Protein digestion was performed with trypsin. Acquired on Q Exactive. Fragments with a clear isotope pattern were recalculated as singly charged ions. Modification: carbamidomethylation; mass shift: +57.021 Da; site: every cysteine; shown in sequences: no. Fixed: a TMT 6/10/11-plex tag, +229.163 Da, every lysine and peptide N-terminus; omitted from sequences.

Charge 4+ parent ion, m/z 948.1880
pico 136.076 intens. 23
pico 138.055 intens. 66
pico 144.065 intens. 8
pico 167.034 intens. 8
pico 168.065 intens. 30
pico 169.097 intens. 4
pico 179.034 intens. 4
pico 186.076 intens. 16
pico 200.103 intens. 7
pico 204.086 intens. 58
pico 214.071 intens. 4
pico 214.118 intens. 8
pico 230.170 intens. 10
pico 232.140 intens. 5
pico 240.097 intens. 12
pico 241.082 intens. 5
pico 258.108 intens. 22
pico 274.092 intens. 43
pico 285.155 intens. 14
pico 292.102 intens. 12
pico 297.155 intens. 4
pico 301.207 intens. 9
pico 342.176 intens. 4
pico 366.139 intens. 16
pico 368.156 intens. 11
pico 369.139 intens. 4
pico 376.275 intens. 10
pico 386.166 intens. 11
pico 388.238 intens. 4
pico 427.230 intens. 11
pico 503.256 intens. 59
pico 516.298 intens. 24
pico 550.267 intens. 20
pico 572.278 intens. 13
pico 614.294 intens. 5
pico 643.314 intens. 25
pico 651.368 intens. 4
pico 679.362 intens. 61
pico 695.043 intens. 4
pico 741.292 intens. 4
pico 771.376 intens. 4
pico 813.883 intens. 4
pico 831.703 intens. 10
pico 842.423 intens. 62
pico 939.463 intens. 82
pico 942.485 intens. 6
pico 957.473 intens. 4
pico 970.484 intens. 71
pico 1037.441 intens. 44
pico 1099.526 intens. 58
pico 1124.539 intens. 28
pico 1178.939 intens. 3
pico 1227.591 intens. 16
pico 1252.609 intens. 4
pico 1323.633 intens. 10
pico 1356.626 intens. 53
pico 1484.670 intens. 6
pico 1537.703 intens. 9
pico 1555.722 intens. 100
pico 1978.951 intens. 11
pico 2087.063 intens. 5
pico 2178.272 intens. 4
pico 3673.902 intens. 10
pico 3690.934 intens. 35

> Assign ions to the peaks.
232.140 = y2 +GR | 503.256 = y5 +PSS | 741.292 = y7 +AS[Phospho] | 1037.441 = y10 +PAQ | 301.207 = b1 +A | 388.238 = b2 +S | 516.298 = b3 +Q | 679.362 = b4 +Y | 842.423 = b5 +Y | 970.484 = b6 +Q | 1099.526 = b7 +E | 1227.591 = b8 +Q | 1356.626 = b9 +E | 1555.722 = b11 +QA | 572.278 = y6-H3PO4 | 643.314 = y7-H3PO4 | 771.376 = y8-H3PO4 | 939.463 = y10-H3PO4 | 1124.539 = y12-H3PO4 | 1252.609 = y13-H3PO4 | 1323.633 = y14-H3PO4 | 1537.703 = b11-H2O | 651.368 = a4 | 942.485 = a6 | 169.097 = internal PA | 200.103 = internal QA | 214.118 = internal AAA | 240.097 = internal QE-H2O | 258.108 = internal QE | 285.155 = internal AAAA | 297.155 = internal QPA | 342.176 = internal QAAA | 368.156 = internal QEQ-H2O | 386.166 = internal QEQ | 136.076 = imm(Y) | 230.170 = intact tag

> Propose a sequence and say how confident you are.
ASQYYQEQEQAAAAAAAASTQAQGQPAQAS[Phospho]PSSGR 0.99

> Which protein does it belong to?
Isoform 2 of Ubiquitin carboxyl-terminal hydrolase MINDY-2 (MINDY2, Q8NBR6-2), residues 557 to 591.